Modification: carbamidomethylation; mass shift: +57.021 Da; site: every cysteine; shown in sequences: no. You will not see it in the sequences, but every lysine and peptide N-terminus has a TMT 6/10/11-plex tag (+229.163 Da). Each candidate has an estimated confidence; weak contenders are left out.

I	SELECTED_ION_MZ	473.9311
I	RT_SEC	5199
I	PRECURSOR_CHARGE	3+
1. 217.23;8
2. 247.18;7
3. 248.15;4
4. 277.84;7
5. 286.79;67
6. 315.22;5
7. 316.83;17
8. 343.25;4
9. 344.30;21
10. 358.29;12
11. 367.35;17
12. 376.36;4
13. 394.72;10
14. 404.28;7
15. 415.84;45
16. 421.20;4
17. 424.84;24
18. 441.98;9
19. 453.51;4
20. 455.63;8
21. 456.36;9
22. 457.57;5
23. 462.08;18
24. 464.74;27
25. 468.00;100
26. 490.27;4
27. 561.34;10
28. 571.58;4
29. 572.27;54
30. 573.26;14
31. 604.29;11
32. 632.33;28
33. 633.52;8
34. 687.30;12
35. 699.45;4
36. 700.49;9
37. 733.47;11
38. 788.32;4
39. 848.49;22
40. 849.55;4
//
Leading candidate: LFAATDPATQR [99%]
Modifications: only the fixed ones | Formula: C60[13C]4H103N16[15N]O19 | Share of listed intensity explained: 83% | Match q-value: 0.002 | Precursor neutral mass: 1418.771 Da | Specificity: one end was not made by the enzyme
Fragment matches:
ion	m/z
y3+	404.28
y5+	572.27
y5++	286.79
y6+	687.30
y6++	344.30
y7+	788.32
y7++	394.72
b1+	343.25
b2+	490.27
b3+	561.34
b4+	632.33
b4++	316.83
b5+	733.47
b5++	367.35
b6+	848.49
b6++	424.84
y8-H2O++	421.20
b5-H2O++	358.29
b6-H2O++	415.84
a1+	315.22
b7-H2O++ or b7-NH3++	464.74
precursor-H2O+++	468.00
y5+ isotope	573.26
b4+ isotope	633.52
b6+ isotope	849.55

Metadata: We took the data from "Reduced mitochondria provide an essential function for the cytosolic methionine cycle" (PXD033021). Biological source: Paratrimastix pyriformis. The proteins underwent trypsin digestion. The instrument was Orbitrap Fusion, and the fragmentation method was CID. Fragment tolerance: 0.5 m/z.